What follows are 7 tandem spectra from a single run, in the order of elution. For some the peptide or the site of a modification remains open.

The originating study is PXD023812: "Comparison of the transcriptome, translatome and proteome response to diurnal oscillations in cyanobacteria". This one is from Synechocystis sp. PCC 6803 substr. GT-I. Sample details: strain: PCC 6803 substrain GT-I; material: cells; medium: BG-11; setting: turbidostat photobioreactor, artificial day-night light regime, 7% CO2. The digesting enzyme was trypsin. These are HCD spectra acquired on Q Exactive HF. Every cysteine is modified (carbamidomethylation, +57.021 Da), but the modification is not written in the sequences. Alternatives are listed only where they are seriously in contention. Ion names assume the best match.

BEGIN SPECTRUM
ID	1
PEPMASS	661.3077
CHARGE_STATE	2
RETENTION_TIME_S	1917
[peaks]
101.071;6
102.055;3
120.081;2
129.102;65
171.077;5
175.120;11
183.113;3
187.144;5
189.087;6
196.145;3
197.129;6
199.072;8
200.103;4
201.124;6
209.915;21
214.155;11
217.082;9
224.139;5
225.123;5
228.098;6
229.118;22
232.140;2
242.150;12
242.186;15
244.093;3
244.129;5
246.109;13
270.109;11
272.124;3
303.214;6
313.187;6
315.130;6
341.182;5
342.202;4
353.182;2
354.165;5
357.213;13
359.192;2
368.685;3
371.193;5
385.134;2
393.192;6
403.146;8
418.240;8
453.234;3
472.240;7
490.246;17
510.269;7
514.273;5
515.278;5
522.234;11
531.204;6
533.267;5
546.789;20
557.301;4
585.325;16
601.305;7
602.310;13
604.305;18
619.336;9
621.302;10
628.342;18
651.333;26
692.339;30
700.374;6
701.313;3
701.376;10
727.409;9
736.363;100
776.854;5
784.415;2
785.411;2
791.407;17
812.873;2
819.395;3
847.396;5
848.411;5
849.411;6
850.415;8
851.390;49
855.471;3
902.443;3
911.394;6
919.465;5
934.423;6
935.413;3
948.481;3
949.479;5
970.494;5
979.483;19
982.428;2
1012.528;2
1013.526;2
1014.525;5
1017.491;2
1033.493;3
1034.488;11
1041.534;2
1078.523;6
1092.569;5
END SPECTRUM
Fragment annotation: 175.120 (y1), 393.192 (y3), 522.234 (y4), 621.302 (y5), 692.339 (y6), 791.407 (y7), 919.465 (y8), 1034.488 (y9), 217.082 (b2), 403.146 (b4), 531.204 (b5), 701.313 (b7), 557.301 (y5-64), 628.342 (y6-64), 727.409 (y7-64), 855.471 (y8-64), 902.443 (y8-17), 970.494 (y9-64), 1041.534 (y10-64), 199.072 (b2-18), 270.109 (b3-18), 385.134 (b4-18), 189.087 (a2), 101.071 (Q immonium), 102.055 (E immonium)
Best match: N(deam)TADQVAVEAM(ox)R
Conf.: 0.99
Close rivals: n/a
Modified residues: deamidation on N1 and oxidation on M11
Monoisotopic mass: 1320.5980 Da
Explained intensity: 22%
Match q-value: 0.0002
Protein match: D-fructose 1,6-bisphosphatase class 2/sedoheptulose 1,7-bisphosphatase (slr2094, P73922)
Residues: 30-41
Species: Synechocystis sp.

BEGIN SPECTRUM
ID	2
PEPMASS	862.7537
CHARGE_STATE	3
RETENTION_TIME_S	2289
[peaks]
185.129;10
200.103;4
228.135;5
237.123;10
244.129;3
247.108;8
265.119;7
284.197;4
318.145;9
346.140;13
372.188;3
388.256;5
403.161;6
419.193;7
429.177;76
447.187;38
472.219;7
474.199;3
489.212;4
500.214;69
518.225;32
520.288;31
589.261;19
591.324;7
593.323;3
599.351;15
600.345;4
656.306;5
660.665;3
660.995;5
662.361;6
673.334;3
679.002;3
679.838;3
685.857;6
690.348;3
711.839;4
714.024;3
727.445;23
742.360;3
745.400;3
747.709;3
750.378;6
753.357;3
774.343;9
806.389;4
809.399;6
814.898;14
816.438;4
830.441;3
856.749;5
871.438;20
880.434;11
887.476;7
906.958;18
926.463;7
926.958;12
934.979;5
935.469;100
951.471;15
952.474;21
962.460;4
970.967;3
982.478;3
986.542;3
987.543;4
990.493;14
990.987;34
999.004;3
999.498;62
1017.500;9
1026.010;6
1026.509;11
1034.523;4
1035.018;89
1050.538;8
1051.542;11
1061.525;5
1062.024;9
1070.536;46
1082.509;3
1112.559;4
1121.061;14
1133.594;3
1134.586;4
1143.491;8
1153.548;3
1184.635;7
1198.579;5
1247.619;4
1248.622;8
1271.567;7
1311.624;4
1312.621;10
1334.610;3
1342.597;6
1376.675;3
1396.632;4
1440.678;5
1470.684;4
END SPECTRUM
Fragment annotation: 1121.061 (y20^2+), 472.219 (b4), 742.360 (b7), 806.389 (b14^2+)
Best match: TNQQGNVNARNREEDPDILGSEK picked at isotope +2
Conf.: 0.30
Close rivals: n/a

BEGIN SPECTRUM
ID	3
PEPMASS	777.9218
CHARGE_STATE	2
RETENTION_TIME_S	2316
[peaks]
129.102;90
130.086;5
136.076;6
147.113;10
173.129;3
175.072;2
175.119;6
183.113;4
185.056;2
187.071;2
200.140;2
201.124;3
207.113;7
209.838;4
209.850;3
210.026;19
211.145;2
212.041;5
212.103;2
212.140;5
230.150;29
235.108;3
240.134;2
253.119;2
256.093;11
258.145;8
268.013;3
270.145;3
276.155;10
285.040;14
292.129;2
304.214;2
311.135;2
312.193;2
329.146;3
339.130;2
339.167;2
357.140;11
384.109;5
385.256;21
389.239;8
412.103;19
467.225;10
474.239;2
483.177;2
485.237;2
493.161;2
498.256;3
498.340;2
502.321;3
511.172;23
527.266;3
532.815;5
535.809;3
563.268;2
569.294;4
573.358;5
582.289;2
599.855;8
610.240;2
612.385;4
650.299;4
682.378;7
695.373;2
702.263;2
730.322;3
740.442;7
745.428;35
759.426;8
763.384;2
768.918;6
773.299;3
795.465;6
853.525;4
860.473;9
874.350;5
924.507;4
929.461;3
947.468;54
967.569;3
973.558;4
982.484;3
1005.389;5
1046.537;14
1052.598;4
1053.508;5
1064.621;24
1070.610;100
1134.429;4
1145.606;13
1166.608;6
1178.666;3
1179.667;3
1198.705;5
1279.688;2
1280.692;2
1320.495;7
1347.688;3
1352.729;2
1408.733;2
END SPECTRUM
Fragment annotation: 147.113 (y1), 276.155 (y2), 389.239 (y3), 502.321 (y4), 573.358 (y5), 759.426 (y7), 860.473 (y8), 973.558 (y9), 1070.610 (y10), 535.809 (y10^2+), 1198.705 (y11), 599.855 (y11^2+), 185.056 (b2), 256.093 (b3), 357.140 (b4), 485.237 (b5), 582.289 (b6), 695.373 (b7), 982.484 (b10), 527.266 (b11^2+), 1166.608 (b12), 1279.688 (b13), 1408.733 (b14), 129.102 (y1-18), 130.086 (y1-17), 258.145 (y2-18), 1052.598 (y10-18), 339.130 (b4-18), 467.225 (b5-18), 329.146 (a4), 768.918 (precursor-18^2+), 312.193 (int PLT), 498.256 (int PLTGE), 569.294 (int PLTGEA), 1280.692 (b13 iso1)
Best match: SN(-nh3)ATKPLTGEALLEK
Conf.: 0.70
Close rivals: n/a

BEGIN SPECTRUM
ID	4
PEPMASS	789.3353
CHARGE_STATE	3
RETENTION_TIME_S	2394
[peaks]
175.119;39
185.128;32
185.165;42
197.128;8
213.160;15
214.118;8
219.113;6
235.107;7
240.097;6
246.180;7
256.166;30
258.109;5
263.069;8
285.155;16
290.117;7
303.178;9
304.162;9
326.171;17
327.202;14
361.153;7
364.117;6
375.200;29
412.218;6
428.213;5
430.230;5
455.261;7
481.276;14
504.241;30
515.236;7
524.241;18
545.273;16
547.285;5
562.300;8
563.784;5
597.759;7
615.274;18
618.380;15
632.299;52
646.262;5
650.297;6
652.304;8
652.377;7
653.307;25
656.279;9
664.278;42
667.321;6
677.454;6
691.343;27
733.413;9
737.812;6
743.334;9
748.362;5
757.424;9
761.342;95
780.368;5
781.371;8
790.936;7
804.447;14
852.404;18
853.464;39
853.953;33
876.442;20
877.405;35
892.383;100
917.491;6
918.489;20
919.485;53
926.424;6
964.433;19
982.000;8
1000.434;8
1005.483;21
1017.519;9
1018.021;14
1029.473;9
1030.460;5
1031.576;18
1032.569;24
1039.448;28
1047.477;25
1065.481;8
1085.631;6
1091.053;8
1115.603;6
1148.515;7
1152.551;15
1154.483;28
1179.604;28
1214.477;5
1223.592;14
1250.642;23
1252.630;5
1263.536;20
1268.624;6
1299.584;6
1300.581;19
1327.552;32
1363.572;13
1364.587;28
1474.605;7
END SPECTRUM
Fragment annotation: 175.119 (y1), 304.162 (y2), 375.200 (y3), 504.241 (y4), 632.299 (y5), 761.342 (y6), 892.383 (y7), 1039.448 (y8), 1154.483 (y9), 197.128 (b2), 326.171 (b3), 562.300 (b5), 691.343 (b6), 748.362 (b7), 877.405 (b8), 964.433 (b9), 1065.481 (b10), 1327.552 (b12), 664.278 (b12^2+), 1474.605 (b13), 737.812 (b13^2+), 615.274 (y5-17), 743.334 (y6-18), 1047.477 (b10-18), 524.241 (b10-18^2+), 1148.515 (b11-64), 597.759 (b11-18^2+), 240.097 (int EQ-18), 258.109 (int EQ), 263.069 (int M(ox)D), 364.117 (int TM(ox)D)
Best match: (+26)-LGEVHEGESTM(ox)DFMEQEAER
Conf.: 0.75
Close rivals: n/a

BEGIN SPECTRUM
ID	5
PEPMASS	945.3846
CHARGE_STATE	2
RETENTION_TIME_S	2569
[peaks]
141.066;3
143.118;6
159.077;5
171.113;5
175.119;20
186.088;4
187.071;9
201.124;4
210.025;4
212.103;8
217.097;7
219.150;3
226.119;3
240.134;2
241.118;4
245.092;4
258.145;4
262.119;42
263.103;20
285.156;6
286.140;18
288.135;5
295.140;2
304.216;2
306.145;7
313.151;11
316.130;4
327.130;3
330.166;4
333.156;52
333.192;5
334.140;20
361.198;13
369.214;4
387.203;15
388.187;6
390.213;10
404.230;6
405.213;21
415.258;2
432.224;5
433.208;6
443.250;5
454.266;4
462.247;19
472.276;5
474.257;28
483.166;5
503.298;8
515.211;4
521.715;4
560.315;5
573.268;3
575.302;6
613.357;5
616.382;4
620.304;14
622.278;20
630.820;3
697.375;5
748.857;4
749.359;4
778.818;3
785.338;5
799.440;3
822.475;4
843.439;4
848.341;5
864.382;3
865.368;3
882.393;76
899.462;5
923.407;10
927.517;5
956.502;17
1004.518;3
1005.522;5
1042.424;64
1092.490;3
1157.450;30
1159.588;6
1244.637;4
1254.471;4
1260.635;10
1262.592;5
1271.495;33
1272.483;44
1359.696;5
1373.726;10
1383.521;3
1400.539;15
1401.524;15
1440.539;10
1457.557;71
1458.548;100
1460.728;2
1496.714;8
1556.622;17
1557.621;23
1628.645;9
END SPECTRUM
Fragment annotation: 175.119 (y1), 361.198 (y2), 462.247 (y3), 622.278 (y4), 785.338 (y5), 882.393 (y6), 1042.424 (y7), 521.715 (y7^2+), 1157.450 (y8), 1272.483 (y9), 1401.524 (y10), 1458.548 (y11), 1557.621 (y12), 1628.645 (y13), 262.119 (b2), 333.156 (b3), 432.224 (b4), 848.341 (b8), 864.382 (y6-18), 865.368 (y6-17), 1254.471 (y9-18), 1383.521 (y10-18), 1440.539 (y11-18), 245.092 (b2-17), 316.130 (b3-17), 404.230 (a4), 143.118 (int AV-28), 159.077 (int GE-28), 171.113 (int AV), 186.088 (int NA), 187.071 (int GE), 285.156 (int NAV), 286.140 (int VGE), 288.135 (int TW)
Best match: FNAVGEN(deam)DCPYCTWR
Conf.: 0.60
Close rivals: FN(deam)AVGENDCPYCTWR (prob. 0.20)
These differ only in where the modification sits.

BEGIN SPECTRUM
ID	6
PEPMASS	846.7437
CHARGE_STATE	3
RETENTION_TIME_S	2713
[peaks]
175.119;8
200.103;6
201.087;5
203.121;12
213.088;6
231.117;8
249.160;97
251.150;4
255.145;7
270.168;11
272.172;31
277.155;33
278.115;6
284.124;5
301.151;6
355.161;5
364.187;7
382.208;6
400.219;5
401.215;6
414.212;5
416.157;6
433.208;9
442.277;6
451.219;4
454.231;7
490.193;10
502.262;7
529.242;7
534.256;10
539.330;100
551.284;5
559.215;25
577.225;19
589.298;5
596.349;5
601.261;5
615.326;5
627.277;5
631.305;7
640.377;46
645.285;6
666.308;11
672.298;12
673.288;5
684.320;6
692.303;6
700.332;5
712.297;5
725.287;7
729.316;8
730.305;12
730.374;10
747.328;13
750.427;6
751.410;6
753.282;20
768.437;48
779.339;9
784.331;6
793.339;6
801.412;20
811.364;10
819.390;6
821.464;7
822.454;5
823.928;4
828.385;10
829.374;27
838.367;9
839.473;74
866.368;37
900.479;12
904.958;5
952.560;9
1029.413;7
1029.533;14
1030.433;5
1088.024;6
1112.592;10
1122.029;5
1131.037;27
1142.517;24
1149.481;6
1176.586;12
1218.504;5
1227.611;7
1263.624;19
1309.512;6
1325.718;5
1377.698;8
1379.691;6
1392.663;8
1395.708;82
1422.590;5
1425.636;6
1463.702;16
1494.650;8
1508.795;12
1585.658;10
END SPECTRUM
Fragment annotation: 175.119 (y1), 272.172 (y2), 442.277 (y4), 539.330 (y5), 270.168 (y5^2+), 640.377 (y6), 768.437 (y7), 839.473 (y8), 952.560 (y9), 1112.592 (y10), 1227.611 (y11), 1395.708 (y13), 1508.795 (y14), 904.958 (y16^2+), 1131.037 (y20^2+), 277.155 (b2), 364.187 (b3), 451.219 (b4), 729.316 (b6), 1142.517 (b9), 1425.636 (b12), 1585.658 (b13), 793.339 (b13^2+), 255.145 (y2-17), 750.427 (y7-18), 751.410 (y7-17), 821.464 (y8-18), 822.454 (y8-17), 1377.698 (y13-18), 1122.029 (y20-18^2+), 433.208 (b4-18), 784.331 (b13-18^2+), 249.160 (a2), 200.103 (int AQ), 251.150 (int HL), 284.124 (int PAD), 301.151 (int AQT), 414.212 (int YHL), 416.157 (int DYH), 529.242 (int DYHL)
Best match: YLSSYDYHLPADCIAQTPAVPR picked at isotope +1
Conf.: 0.99
Close rivals: n/a
Modified residues: only the fixed ones
Monoisotopic mass: 2536.2057 Da
Explained intensity: 58%
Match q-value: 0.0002
Protein match: S-adenosylmethionine:tRNA ribosyltransferase-isomerase (queA, Q55850)
Residues: 6-27
Species: Synechocystis sp.

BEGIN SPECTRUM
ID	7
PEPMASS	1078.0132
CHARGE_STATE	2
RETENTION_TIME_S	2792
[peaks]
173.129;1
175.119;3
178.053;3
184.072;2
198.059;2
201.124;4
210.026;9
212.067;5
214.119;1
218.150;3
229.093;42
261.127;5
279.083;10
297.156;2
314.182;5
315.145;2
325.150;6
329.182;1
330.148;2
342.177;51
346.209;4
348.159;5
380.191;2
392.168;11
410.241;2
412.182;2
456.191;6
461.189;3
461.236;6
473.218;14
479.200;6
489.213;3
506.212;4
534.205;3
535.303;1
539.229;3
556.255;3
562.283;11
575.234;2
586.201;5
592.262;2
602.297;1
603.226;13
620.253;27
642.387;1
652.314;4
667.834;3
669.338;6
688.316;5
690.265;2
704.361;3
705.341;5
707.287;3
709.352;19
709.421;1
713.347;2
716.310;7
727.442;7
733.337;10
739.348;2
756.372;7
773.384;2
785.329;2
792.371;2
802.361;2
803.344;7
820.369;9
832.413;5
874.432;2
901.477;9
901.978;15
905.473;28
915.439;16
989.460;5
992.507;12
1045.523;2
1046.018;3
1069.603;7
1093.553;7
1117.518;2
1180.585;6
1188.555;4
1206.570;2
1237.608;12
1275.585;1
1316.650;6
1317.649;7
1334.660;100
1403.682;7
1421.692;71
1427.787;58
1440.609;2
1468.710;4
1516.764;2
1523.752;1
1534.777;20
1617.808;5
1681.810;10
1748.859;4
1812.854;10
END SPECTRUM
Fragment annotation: 218.150 (y2), 346.209 (y3), 461.236 (y4), 562.283 (y5), 709.352 (y6), 905.473 (y8), 992.507 (y9), 1093.553 (y10), 1180.585 (y11), 1237.608 (y12), 1334.660 (y13), 667.834 (y13^2+), 1421.692 (y14), 1534.777 (y15), 1681.810 (y16), 1812.854 (y17), 229.093 (b2), 342.177 (b3), 473.218 (b4), 620.253 (b5), 733.337 (b6), 820.369 (b7), 201.124 (y2-17), 329.182 (y3-17), 1316.650 (y13-18), 1403.682 (y14-18), 1516.764 (y15-18), 1617.808 (y16-64), 1748.859 (y17-64), 212.067 (b2-17), 325.150 (b3-17), 456.191 (b4-17), 556.255 (b5-64), 603.226 (b5-17), 669.338 (b6-64), 716.310 (b6-17), 756.372 (b7-64), 802.361 (b7-18), 803.344 (b7-17), 314.182 (a3), 592.262 (a5), 705.341 (a6), 792.371 (a7), 261.127 (int M(ox)I), 279.083 (int MM(ox)), 330.148 (int M(ox)IS-18), 348.159 (int M(ox)IS), 392.168 (int IMM(ox)), 479.200 (int MM(ox)IS), 506.212 (int NIMM(ox)), 1317.649 (y13-18 iso1)
Best match: NNIMM(ox)ISPGSTSPVFTDQAK picked at isotope +1
Conf.: 0.99
Close rivals: n/a
Modified residues: oxidation on M5
Monoisotopic mass: 2153.0133 Da
Explained intensity: 73%
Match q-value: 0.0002
Protein match: Periplasmic binding protein of ABC transporter for natural amino acids (natB, Q55387)
Residues: 155-174
Species: Synechocystis sp.